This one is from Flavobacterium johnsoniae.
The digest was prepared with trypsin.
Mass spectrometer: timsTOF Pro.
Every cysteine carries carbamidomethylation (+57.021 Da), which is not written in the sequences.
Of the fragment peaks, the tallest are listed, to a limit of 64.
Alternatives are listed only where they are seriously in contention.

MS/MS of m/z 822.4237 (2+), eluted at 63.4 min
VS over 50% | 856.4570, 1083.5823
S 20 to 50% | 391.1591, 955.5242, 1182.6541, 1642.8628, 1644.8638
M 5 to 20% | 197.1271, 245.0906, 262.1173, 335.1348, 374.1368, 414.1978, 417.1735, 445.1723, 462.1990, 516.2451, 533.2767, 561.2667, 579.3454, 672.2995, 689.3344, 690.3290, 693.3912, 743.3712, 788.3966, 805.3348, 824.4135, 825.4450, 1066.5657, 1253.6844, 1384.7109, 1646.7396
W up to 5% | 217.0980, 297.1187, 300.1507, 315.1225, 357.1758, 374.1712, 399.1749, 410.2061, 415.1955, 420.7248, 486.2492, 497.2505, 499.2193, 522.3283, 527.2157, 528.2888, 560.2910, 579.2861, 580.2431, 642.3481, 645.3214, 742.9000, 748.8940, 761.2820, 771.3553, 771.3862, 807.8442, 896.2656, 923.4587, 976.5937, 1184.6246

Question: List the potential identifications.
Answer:
1. FNEAVQVYNGYVLK	confident

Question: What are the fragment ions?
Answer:
245.0906,b2-17
262.1173,b2
335.1348,YNG internal
374.1368,b3-17
391.1591,b3
414.1978,NEAV internal
445.1723,b4-17
462.1990,b4
522.3283,y4
561.2667,b5
579.3454,y5
672.2995,b6-17
689.3344,b6
693.3912,y6
748.8940,y13^2+
771.3553,b7-17
788.3966,b7
856.4570,y7
955.5242,y8
1066.5657,y9-17
1083.5823,y9
1182.6541,y10
1253.6844,y11